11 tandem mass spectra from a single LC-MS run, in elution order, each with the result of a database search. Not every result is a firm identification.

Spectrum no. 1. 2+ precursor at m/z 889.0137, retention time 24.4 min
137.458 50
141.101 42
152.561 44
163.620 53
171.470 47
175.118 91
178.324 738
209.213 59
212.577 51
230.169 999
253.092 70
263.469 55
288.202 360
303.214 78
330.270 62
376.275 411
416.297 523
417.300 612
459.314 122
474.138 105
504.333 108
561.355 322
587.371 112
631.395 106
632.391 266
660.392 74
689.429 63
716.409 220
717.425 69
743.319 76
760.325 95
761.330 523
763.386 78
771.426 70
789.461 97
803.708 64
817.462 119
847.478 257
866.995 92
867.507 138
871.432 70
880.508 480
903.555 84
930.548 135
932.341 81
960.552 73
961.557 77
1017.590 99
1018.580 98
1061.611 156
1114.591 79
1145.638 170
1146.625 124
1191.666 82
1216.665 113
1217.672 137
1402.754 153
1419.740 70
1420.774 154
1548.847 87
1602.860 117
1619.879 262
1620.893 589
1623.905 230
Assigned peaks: 230.169 whole tag | 880.508 p-NH3++ | 376.275 y1 | 561.355 y3 | 632.391 y4 | 847.478 y6 | 716.409 b4 | 1145.638 b8 | 1061.611 y8 | 1402.754 y11-NH3 | 1217.672 b9 13C | 930.548 b6 | 459.314 b2 | 817.462 b5 | 1216.665 b9 | 587.371 b3 | 504.333 y2 | 1017.590 b7 | 789.461 a5 | 961.557 y7 13C | 960.552 y7 | 1419.740 y11 | 330.270 a1
Top hit: K[+229.1629]TQETLSQAGQK[+229.1629] [high, 95%] / [+229.1629]-KTQETLSQAGQK[+229.1629] [very low, 5%]
Same sequence; the site is what is uncertain.
Modifications: a TMT 6/10/11-plex tag on K1 and a TMT 6/10/11-plex tag on K12 | Share of listed intensity explained: 42% | Backbone bonds with an ion: 11 of 11 | Observed mass: 1776.013 Da | Order not fixed by the main ion series: none

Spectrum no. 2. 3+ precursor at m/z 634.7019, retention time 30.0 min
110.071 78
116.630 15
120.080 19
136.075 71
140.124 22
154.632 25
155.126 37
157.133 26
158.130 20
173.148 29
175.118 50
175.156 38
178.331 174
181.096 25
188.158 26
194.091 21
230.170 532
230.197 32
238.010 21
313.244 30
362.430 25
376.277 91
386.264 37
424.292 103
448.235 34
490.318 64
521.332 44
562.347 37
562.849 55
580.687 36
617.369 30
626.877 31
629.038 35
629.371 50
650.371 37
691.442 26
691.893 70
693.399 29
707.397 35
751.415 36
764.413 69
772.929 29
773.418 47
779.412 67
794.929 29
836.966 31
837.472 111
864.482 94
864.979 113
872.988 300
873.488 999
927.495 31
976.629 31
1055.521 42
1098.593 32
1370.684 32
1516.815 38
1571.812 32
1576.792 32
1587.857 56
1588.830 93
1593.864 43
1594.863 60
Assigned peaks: 230.170 whole tag | 424.292 y3++ | 376.277 y1 | 136.075 immonium Y | 779.412 b4 | 490.318 y2 | 629.371 p-NH3+++ 13C | 521.332 b2 | 1055.521 b6 | 650.371 b3 | 562.347 y5++ | 751.415 a4 | 629.038 p-NH3+++ | 626.877 y6++ | 976.629 y4 | 120.080 immonium F
Top hit: YK[+229.1629]EEFEK[+229.1629]NK[+229.1629] [high, 90%]
Modifications: a TMT 6/10/11-plex tag on K2, a TMT 6/10/11-plex tag on K7 and a TMT 6/10/11-plex tag on K9 | Share of listed intensity explained: 28% | Backbone bonds with an ion: 7 of 8 | Observed mass: 1901.084 Da | Order not fixed by the main ion series: Y1-K2

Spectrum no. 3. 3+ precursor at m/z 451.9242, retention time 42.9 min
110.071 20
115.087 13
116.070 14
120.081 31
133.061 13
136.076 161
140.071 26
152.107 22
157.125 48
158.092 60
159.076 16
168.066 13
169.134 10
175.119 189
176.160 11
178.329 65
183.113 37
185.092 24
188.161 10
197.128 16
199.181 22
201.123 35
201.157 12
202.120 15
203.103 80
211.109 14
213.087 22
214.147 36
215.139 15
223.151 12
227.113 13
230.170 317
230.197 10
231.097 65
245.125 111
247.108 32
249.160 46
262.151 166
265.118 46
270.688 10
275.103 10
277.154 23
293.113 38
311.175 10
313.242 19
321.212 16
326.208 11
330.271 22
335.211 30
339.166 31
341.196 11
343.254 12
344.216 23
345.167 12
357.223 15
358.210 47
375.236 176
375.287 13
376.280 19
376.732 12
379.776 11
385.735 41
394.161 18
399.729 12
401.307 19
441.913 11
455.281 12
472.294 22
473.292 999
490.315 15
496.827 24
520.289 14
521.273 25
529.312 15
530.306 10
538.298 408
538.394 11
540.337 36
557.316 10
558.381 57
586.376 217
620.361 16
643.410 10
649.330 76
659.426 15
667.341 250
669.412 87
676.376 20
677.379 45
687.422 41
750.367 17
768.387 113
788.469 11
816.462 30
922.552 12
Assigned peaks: 473.292 b2 | 538.298 y4 | 230.170 whole tag | 667.341 y5 | 586.376 b3 | 175.119 y1 | 375.236 y3 | 262.151 y2 | 136.076 immonium Y | 768.387 y6 | 245.125 y2-NH3 | 669.412 b4-H2O | 203.103 int(TE-CO) | 649.330 y5-H2O | 231.097 int(TE) | 158.092 y1-NH3 | 558.381 a3 | 358.210 y3-NH3 | 249.160 int(YL-CO) | 265.118 int(EY-CO) | 677.379 p++ | 687.422 b4 | 293.113 int(EY) | 183.113 int(LS-H2O) | 201.123 int(LS) | 335.211 b4-H2O++ | 816.462 b5 | 521.273 y4-NH3 | 277.154 int(YL) | 344.216 b4++ | 213.087 int(TE-H2O) | 330.271 a1 | 394.161 int(TEY) | 197.128 int(LT-H2O) | 215.139 int(LT) | 357.223 y3-H2O | 659.426 a4 | 520.289 y4-H2O | 399.729 b5-H2O++ | 455.281 b2-H2O | 788.469 a5 | 275.103 int(EY-H2O)
Top hit: K[+229.1629]DLTEYLSR [moderate, 80%] / [+229.1629]-KDLTEYLSR [very low, 15%]
Same sequence; the site is what is uncertain.
Observed mass: 1352.751 Da

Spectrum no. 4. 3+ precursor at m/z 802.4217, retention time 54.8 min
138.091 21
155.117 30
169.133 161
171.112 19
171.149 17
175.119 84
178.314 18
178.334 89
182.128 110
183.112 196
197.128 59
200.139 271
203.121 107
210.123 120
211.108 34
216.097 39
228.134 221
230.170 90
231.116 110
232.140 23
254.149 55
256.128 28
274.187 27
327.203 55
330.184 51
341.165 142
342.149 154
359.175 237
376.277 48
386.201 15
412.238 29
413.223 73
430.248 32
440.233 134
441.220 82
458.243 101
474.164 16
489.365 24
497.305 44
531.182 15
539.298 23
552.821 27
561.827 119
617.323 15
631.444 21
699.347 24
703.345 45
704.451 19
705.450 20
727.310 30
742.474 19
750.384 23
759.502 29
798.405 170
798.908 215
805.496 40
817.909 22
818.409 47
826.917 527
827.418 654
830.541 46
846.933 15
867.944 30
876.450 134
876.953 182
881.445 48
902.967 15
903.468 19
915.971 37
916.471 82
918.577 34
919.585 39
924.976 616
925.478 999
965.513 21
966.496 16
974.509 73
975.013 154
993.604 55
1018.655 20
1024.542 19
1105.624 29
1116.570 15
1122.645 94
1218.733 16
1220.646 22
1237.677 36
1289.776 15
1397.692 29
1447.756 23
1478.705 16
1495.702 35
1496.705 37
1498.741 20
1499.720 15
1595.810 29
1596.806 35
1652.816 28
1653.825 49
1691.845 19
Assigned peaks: 925.478 y14++ 13C | 827.418 y12++ 13C | 924.976 y14++ | 826.917 y12++ | 200.139 a2 | 359.175 b3 | 228.134 b2 | 798.908 y11++ 13C | 876.953 y13++ 13C | 798.405 y11++ | 169.133 int(VP-CO) | 342.149 b3-NH3 | 975.013 y15++ 13C | 341.165 b3-H2O | 440.233 b4-H2O | 876.450 y13++ | 210.123 b2-H2O | 561.827 y7++ | 231.116 int(VM) | 203.121 int(VM-CO) | 458.243 b4 | 1122.645 y7 | 230.170 whole tag | 175.119 y1 | 441.220 b4-NH3 | 916.471 y14-NH3++ | 974.509 y15++ | 197.128 int(VP) | 993.604 y6 | 254.149 int(PVG) | 330.184 int(VMV) | 1653.825 y12 13C | 818.409 y12-NH3++ | 830.541 y5 | 497.305 y6++ | 915.971 y14-H2O++ | 1237.677 y8 | 1596.806 y11 13C | 211.108 b2-NH3 | 430.248 a4 | 867.944 y13-NH3++ | 759.502 y4 | 1595.810 y11 | 1105.624 y7-NH3 | 1397.692 y9 | 1652.816 y12 | 256.128 int(GPT) | 552.821 y7-H2O++ | 274.187 y2 | 539.298 b5-H2O | 1220.646 y8-NH3 | 817.909 y12-H2O++ | 631.444 y3 | 965.513 y15-H2O++ | 1498.741 y10 | 742.474 y4-NH3 | 474.164 int(PTC[+57.0215]D)
Top hit: QVMVVPVGPTC[+57.0215]DEYAQK[+229.1629]VR [very high, 99%]
Modifications: carbamidomethylation on C11 and a TMT 6/10/11-plex tag on K17 | Share of listed intensity explained: 83% | Backbone bonds with an ion: 17 of 18 | Observed mass: 2404.243 Da | Order not fixed by the main ion series: Q1-V2

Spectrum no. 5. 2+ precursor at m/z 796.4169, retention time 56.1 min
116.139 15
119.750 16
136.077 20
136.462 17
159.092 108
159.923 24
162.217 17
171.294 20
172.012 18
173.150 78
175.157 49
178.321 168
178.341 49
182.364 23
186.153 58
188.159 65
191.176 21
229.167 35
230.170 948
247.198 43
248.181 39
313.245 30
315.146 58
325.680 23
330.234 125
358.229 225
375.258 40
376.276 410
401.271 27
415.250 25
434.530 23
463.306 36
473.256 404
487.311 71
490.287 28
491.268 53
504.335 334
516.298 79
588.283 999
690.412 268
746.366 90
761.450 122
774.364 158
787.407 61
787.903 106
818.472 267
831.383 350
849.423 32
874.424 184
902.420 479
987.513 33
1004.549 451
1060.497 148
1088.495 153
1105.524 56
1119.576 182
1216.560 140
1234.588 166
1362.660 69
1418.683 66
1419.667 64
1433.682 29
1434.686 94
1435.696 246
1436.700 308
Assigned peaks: 588.283 b3 | 230.170 whole tag | 902.420 b6 | 1004.549 y6 | 376.276 y1 | 473.256 b2 | 831.383 b5 | 504.335 y2 | 690.412 y3 | 818.472 y5 | 358.229 b1 | 874.424 a6 | 1119.576 y7 | 774.364 b4 | 1088.495 b7 | 1216.560 b8 | 330.234 a1 | 761.450 y4 | 159.092 immonium W | 787.903 p-NH3++ | 746.366 a4 | 487.311 y2-NH3 | 787.407 p-H2O++ | 315.146 int(WQ) | 987.513 y6-NH3
Top hit: [+229.1629]-QDDWGAWQK[+229.1629] [very high, 99%]
Modifications: a TMT 6/10/11-plex tag on the N-terminus and a TMT 6/10/11-plex tag on K9 | Share of listed intensity explained: 74% | Backbone bonds with an ion: 8 of 8 | Observed mass: 1590.819 Da | Order not fixed by the main ion series: none

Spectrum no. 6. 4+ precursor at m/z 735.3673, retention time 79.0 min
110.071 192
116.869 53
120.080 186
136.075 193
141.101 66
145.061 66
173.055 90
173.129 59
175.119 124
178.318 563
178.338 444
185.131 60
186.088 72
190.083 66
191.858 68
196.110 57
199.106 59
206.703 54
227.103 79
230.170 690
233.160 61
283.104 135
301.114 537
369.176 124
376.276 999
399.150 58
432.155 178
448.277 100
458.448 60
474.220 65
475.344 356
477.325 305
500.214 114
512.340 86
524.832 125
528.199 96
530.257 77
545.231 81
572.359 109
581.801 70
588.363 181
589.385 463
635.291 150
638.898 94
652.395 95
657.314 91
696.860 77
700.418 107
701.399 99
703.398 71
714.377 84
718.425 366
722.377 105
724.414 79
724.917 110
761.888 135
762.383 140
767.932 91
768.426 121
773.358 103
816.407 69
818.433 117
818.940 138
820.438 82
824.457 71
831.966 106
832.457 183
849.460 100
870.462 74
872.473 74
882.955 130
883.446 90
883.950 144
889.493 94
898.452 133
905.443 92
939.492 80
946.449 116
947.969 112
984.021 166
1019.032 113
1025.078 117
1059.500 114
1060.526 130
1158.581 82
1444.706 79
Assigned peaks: 376.276 y1 | 230.170 whole tag | 301.114 b3 | 589.385 y3 | 718.425 y4 | 475.344 y2 | 110.071 immonium H | 432.155 b4 | 283.104 b3-H2O | 572.359 y3-NH3 | 700.418 y4-H2O | 849.460 y5 | 701.399 y4-NH3 | 173.055 b2 | 820.438 y13-NH3++ | 545.231 b5 | 145.061 a2 | 399.150 int(PGED)
Top hit: DGQMLPGEDEPLHALVTANTMENVK[+229.1629] [high, 90%]
Modifications: a TMT 6/10/11-plex tag on K25 | Share of listed intensity explained: 38% | Backbone bonds with an ion: 9 of 24 | Observed mass: 2937.440 Da | Order not fixed by the main ion series: D1-G2, P6-T20

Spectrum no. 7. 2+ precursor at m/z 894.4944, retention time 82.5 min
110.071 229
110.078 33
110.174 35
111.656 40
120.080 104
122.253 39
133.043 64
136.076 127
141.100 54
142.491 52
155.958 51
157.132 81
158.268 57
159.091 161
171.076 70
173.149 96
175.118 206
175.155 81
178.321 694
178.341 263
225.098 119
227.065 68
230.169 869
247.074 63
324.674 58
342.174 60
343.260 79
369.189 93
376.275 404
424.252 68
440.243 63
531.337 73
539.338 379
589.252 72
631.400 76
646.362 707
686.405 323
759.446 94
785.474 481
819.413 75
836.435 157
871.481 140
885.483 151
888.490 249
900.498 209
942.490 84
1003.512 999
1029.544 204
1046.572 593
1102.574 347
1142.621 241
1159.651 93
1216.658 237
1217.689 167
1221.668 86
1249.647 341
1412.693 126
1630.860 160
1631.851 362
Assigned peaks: 1003.512 b6 | 230.169 whole tag | 646.362 b3 | 785.474 y4 | 376.275 y1 | 539.338 y2 | 1102.574 b7 | 1249.647 b8 | 686.405 y3 | 888.490 b5 | 1142.621 y7 | 900.498 y5 | 1029.544 y6 | 885.483 p-H2O++ | 136.076 immonium Y | 1412.693 b9 | 120.080 immonium F | 759.446 b4 | 531.337 b2
Top hit: [+229.1629]-TK[+72.0211]DIEDVFYK[+229.1629] [moderate, 75%]
Observed mass: 1786.974 Da

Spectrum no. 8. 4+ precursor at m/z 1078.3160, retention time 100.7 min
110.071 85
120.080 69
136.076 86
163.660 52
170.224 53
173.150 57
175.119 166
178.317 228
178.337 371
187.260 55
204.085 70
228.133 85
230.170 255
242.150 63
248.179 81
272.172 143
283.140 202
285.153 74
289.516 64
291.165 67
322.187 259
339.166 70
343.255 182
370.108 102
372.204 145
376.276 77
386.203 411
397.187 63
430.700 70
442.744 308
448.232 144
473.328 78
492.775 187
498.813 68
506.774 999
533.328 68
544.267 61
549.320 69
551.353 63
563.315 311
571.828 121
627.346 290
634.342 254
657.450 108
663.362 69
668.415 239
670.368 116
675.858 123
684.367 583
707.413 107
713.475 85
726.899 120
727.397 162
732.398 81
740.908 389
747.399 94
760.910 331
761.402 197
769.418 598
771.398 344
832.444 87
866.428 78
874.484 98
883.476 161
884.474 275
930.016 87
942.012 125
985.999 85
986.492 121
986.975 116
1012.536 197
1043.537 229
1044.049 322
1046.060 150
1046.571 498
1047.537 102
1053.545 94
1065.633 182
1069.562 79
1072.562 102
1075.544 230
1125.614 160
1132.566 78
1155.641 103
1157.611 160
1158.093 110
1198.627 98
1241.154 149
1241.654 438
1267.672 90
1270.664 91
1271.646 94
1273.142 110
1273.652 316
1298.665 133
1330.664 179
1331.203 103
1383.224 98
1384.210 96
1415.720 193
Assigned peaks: 506.774 b6++ | 769.418 b11++ | 684.367 b9++ | 386.203 b4++ | 740.908 b10++ | 771.398 b4 | 760.910 b11-NH3++ | 1273.652 y20++ 13C | 563.315 b7++ | 442.744 b5++ | 627.346 b8++ | 884.474 b5 | 230.170 whole tag | 634.342 b3 | 1075.544 y16++ | 1043.537 y16-CH4SO++ | 283.140 int(PAN) | 1012.536 b6 | 1415.720 y23++ | 1065.633 y6 | 1330.664 y21++ | 175.119 y1 | 883.476 b13++ | 1125.614 b7 | 1241.154 y20-CH4SO++ | 448.232 y3 | 1298.665 y21-CH4SO++ | 675.858 b9-NH3++ | 1273.142 y20++ | 1072.562 b17-NH3++ | 110.071 immonium H | 228.133 int(NL) | 732.398 b10-NH3++ | 285.153 int(NLG) | 120.080 immonium F | 533.328 y6++ | 242.150 int(LQ)
Top hit: [+229.1629]-FQEHLQLQNLGIN[+0.9840]PANIGFSTLTM[+15.9949]ESDK[+229.1629]FIC[+57.0215]IR [high, 85%] / [+229.1629]-FQEHLQLQNLGINPAN[+0.9840]IGFSTLTM[+15.9949]ESDK[+229.1629]FIC[+57.0215]IR [very low, 10%]
Same sequence; the site is what is uncertain.
Modifications: a TMT 6/10/11-plex tag on the N-terminus, deamidation on N13, oxidation on M24, a TMT 6/10/11-plex tag on K28 and carbamidomethylation on C31 | Share of listed intensity explained: 53% | Backbone bonds with an ion: 15 of 32 | Observed mass: 4309.235 Da | Order not fixed by the main ion series: F1-E3, P14-I17, G18-D27, K28-I30, C31-I32

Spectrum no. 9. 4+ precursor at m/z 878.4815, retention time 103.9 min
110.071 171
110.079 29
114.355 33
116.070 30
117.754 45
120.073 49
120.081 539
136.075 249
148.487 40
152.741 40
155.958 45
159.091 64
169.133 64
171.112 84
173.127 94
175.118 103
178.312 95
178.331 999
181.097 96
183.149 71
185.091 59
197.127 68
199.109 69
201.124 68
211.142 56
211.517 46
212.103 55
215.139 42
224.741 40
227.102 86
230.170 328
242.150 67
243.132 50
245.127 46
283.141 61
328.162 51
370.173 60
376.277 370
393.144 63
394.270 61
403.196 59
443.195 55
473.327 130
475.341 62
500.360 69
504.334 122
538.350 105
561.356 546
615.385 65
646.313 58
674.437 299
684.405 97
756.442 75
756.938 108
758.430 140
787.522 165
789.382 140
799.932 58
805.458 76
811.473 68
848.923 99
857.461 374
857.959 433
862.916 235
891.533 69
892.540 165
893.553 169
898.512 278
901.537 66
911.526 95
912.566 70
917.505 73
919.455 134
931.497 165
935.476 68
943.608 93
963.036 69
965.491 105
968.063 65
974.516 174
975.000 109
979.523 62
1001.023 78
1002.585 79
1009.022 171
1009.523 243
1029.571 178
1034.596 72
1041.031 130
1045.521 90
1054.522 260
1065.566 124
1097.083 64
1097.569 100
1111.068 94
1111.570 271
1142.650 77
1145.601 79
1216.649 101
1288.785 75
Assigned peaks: 561.356 y3 | 120.081 immonium F | 857.959 b11++ 13C | 857.461 b11++ | 376.277 y1 | 230.170 whole tag | 674.437 y4 | 898.512 y14++ | 1111.570 b15++ 13C | 1054.522 b14++ | 136.075 immonium Y | 974.516 b13++ | 787.522 y5 | 504.334 y2 | 756.938 b9++ 13C | 965.491 b13-H2O++ | 538.350 b5++ | 684.405 b7++ | 1111.068 b15++ | 943.608 y7 | 1045.521 b14-H2O++ | 756.442 b9++ | 1288.785 y10 | 394.270 y5++ | 403.196 int(PTFG) | 799.932 b10++
Top hit: [+229.1629]-DLK[+229.1629]FIYEGSSDFSC[+57.0215]LPTFGVIIGQK[+229.1629] via the M+2 peak [very high, 99%]
Modifications: a TMT 6/10/11-plex tag on the N-terminus, a TMT 6/10/11-plex tag on K3, carbamidomethylation on C14 and a TMT 6/10/11-plex tag on K25 | Share of listed intensity explained: 43% | Backbone bonds with an ion: 14 of 24 | Observed mass: 3509.897 Da (M+2 peak) | Order not fixed by the main ion series: D1-I5, Y6-E7, G8-S9, F12-S13, P16-F18, G19-V20

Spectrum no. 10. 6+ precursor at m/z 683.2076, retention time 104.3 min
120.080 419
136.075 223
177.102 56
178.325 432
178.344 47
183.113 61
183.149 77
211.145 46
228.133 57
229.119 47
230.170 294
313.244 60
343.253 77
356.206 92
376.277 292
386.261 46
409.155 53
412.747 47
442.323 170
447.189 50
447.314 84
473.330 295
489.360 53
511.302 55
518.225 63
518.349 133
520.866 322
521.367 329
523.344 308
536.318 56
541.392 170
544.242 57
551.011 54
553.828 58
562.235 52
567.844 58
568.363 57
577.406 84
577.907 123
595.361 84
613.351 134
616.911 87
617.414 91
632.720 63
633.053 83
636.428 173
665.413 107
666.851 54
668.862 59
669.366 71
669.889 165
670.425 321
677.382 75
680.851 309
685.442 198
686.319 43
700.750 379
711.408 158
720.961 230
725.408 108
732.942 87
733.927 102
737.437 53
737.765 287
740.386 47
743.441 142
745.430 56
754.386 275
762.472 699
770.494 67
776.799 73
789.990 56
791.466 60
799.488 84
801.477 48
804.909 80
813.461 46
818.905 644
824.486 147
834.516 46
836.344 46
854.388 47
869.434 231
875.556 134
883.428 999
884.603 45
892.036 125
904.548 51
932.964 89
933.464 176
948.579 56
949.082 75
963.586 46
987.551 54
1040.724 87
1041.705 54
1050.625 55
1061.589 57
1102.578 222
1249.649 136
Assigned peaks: 883.428 b13++ | 762.472 y5 | 818.905 b12++ | 120.080 immonium F | 700.750 y15+++ | 680.851 b10++ | 230.170 whole tag | 376.277 y1 | 754.386 b11++ | 720.961 y9++ | 685.442 y8++ | 933.464 b14++ 13C | 442.323 b2 | 541.392 b3 | 743.441 y16+++ | 875.556 y6 | 518.349 y3 | 892.036 y12++ | 665.413 y4 | 617.414 y7++ 13C | 932.964 b14++ | 616.911 y7++ | 447.314 y2 | 633.053 y13+++ 13C | 183.149 int(LP-CO) | 343.253 b1 | 949.082 y13++ 13C | 770.494 y10++ | 632.720 y13+++ | 228.133 int(VQ) | 948.579 y13++ | 536.318 b8++ | 1050.625 y15++ | 801.477 b5 | 229.119 int(VE) | 834.516 y11++ | 211.145 int(LP)
Top hit: [+229.1629]-LVVEMGGRC[+57.0215]EFEEVQGFLDQVAHK[+229.1629]LPFAAK[+229.1629] via the M+2 peak [very high, 99%]
Modifications: a TMT 6/10/11-plex tag on the N-terminus, carbamidomethylation on C9, a TMT 6/10/11-plex tag on K24 and a TMT 6/10/11-plex tag on K30 | Share of listed intensity explained: 51% | Backbone bonds with an ion: 24 of 29 | Observed mass: 4093.202 Da (M+2 peak) | Order not fixed by the main ion series: E4-M5, G6-R8, C9-E10, G16-F17

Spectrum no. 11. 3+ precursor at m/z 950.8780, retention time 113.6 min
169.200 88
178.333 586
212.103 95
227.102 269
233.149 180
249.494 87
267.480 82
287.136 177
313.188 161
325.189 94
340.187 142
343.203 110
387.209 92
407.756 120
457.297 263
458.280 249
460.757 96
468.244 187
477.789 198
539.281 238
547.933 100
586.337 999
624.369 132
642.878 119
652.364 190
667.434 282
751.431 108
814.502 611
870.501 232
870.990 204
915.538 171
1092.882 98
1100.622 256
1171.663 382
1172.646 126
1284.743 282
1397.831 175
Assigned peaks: 814.502 b5 | 1171.663 b9 | 667.434 b4 | 1284.743 b10 | 457.297 b2 | 1100.622 b8 | 539.281 int(PEIQA) | 652.364 int(PEIQAL) | 468.244 int(PEIQ) | 233.149 y2 | 287.136 int(TGQ) | 1397.831 b11 | 915.538 b6 | 313.188 int(QAL) | 340.187 int(PEI) | 343.203 y3-H2O
Top hit: [+229.1629]-INPLFTGQALLENVPEIQALVQTL [high, 90%]
Modifications: a TMT 6/10/11-plex tag on the N-terminus | Share of listed intensity explained: 48% | Backbone bonds with an ion: 9 of 23 | Observed mass: 2849.612 Da | Order not fixed by the main ion series: I1-N2, P3-L4, G7-Q8, E12-Q22, T23-L24

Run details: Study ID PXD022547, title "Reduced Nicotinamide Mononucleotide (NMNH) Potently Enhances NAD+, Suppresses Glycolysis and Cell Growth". Organism(s): Homo sapiens. Recorded for this sample: material: cultured cells. The proteins underwent trypsin digestion. The peptide ions were fragmented by HCD; the mass spectrometer was Orbitrap Fusion Lumos.